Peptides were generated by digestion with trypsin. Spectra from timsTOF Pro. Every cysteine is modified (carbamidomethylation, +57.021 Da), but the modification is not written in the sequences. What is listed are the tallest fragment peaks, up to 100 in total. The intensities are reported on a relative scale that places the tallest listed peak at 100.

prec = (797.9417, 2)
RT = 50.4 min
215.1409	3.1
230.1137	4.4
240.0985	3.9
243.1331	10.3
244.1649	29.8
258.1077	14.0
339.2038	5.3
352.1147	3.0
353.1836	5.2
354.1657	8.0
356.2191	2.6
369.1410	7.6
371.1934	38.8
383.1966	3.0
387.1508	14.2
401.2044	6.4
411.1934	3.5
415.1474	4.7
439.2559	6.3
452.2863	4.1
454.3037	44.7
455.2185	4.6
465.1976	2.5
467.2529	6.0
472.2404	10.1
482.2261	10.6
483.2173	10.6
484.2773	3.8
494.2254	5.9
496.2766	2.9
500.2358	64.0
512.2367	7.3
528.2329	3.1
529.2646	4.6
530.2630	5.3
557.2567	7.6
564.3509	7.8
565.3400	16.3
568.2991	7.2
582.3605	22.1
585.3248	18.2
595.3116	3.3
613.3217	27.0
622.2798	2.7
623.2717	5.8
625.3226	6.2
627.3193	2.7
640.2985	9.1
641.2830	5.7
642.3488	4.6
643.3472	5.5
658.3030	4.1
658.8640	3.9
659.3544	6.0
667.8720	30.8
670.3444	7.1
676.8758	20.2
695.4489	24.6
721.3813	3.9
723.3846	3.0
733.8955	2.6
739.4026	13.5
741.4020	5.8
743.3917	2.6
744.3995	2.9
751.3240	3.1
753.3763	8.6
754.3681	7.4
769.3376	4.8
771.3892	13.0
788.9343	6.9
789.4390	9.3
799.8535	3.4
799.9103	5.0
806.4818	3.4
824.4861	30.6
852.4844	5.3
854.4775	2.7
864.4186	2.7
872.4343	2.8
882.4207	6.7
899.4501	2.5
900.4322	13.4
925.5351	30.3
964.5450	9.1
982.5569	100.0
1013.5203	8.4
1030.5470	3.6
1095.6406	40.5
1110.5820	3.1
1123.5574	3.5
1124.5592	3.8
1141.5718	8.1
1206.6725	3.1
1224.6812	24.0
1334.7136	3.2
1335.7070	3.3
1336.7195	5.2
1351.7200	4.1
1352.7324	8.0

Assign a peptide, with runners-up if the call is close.
IEQELGTEIQPIPK (confidence 0.99)

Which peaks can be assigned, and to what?
y9 982.5569 | b4 500.2358 | y4 454.3037 | y10 1095.6406 | b3 371.1934 | y12-H2O 2+ 667.8720 | y7 824.4861 | y8 925.5351 | y2 244.1649 | b5 613.3217 | y6 695.4489 | y11 1224.6812 | y5 582.3605 | y12 2+ 676.8758 | a5 585.3248 | y5-NH3 565.3400 | int. EQE 387.1508 | int. EQ 258.1077 | b8 900.4322 | b7 771.3892 | b4-NH3 483.2173 | b4-H2O 482.2261 | b2 243.1331 | a4 472.2404 | precursor-NH3 2+ 789.4390 | y9-H2O 964.5450 | b7-H2O 753.3763 | b9 1013.5203 | b10 1141.5718 | b3-NH3 354.1657 | y12 1352.7324 | int. EQE-H2O 369.1410 | b7-NH3 754.3681 | b6 670.3444 | precursor-H2O 2+ 788.9343 | b8-H2O 882.4207 | int. ELGT 401.2044 | y13 2+ 741.4020 | int. IQP 339.2038 | y12-NH3 isotope 1336.7195 | b3-H2O 353.1836 | a6 642.3488 | int. EQ-CO 230.1137 | int. IQPI 452.2863 | b12 1351.7200 | int. EQ-H2O 240.0985 | b10-NH3 1124.5592 | b10-H2O 1123.5574 | y7-H2O 806.4818 | b5-H2O 595.3116 | y12-NH3 1335.7070 | y12-H2O 1334.7136 | a2 215.1409 | y11-H2O 1206.6725 | a8 872.4343 | a7 743.3917

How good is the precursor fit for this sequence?
Compared with the calculated m/z (797.9380), the error amounts to +4.7 ppm.

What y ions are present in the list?
y2, y4, y5, y6, y7, y8, y9, y10, y11, y12 and y13.